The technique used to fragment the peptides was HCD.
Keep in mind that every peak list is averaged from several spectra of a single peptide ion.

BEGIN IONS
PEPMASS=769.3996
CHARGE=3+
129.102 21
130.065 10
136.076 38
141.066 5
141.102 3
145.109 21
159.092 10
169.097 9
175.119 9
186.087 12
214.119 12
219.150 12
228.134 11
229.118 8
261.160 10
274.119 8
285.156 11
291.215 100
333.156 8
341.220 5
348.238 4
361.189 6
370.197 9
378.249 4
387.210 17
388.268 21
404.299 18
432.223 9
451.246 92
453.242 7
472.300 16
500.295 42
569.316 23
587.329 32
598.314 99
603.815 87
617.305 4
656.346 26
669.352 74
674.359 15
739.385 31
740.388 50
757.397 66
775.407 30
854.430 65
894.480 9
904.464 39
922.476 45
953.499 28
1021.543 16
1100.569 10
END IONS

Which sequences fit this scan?
1. [iTRAQ4plex]-QNLSSTFVNAFVNAAFC[Carbamidomethyl]K[iTRAQ4plex] - 0.99

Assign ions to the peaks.
m/z 291.215: y1 +K[iTRAQ4plex]
m/z 451.246: y2 +C[Carbamidomethyl]
m/z 598.314: y3 +F
m/z 669.352: y4 +A
m/z 740.388: y5 +A
m/z 854.430: y6 +N
m/z 953.499: y7 +V
m/z 1100.569: y8 +F
m/z 387.210: b2 +[iTRAQ4plex]-QN
m/z 500.295: b3 +L
m/z 587.329: b4 +S
m/z 674.359: b5 +S
m/z 775.407: b6 +T
m/z 922.476: b7 +F
m/z 1021.543: b8 +V
m/z 569.316: b4-H2O
m/z 656.346: b5-H2O
m/z 757.397: b6-H2O
m/z 904.464: b7-H2O
m/z 472.300: a3
m/z 894.480: a7
m/z 186.087: int NA
m/z 214.119: int VN
m/z 228.134: int NL
m/z 285.156: int VNA
m/z 333.156: int NAF
m/z 361.189: int FVN
m/z 432.223: int FVNA
m/z 145.109: whole tag

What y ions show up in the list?
y1, y2, y3, y4, y5, y6, y7 and y8.

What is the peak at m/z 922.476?
The peak at m/z 922.476 belongs to b7, i.e. the first 7 residues (QNLSSTF), charge 1+.